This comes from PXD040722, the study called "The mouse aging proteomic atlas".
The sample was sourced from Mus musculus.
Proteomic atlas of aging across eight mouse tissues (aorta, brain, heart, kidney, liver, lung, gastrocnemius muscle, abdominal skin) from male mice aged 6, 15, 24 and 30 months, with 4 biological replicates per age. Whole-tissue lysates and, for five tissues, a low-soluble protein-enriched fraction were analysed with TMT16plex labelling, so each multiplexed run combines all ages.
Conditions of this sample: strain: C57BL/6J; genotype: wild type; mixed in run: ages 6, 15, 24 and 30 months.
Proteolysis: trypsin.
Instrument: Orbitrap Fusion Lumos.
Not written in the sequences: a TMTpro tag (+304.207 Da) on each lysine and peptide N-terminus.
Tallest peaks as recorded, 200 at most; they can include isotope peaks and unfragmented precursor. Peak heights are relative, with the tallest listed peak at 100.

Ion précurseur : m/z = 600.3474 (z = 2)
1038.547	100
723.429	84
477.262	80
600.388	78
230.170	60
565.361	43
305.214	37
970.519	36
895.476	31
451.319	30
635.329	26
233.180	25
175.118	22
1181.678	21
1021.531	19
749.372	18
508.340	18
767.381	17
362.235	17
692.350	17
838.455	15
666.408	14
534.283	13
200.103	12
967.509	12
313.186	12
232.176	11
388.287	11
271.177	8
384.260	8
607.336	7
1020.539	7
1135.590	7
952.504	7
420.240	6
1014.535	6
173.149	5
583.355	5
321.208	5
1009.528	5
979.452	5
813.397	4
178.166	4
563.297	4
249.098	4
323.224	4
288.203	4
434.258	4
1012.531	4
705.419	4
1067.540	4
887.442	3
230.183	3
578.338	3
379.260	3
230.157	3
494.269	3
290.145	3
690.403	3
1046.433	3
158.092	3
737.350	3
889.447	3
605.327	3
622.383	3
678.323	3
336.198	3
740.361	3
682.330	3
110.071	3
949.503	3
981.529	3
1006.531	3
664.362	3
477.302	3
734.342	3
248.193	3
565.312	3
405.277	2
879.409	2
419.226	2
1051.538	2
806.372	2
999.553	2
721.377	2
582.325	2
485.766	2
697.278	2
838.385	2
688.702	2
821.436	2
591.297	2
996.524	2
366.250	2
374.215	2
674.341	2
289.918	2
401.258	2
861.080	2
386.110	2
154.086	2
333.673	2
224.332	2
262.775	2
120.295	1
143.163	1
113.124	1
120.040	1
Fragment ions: 451.319 -> y1, 508.340 -> y2, 565.361 -> y3, 666.408 -> y4, 723.429 -> y5, 838.455 -> y6, 362.235 -> b1, 477.262 -> b2, 534.283 -> b3, 635.329 -> b4, 692.350 -> b5, 749.372 -> b6, 705.419 -> y5-H2O, 821.436 -> y6-NH3, 674.341 -> b5-H2O, 607.336 -> a4, 721.377 -> a6, 305.214 -> cleaved tag
Leading candidate: GDGTGGK
Est. probability: 0.99
Modifications: only the fixed ones
Molecular formula: C38[13C]14H88N10[15N]4O17
Theoretical neutral mass: 1198.6803 Da
Matched intensity: 38%
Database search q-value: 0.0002
Order not shown by the fragments: none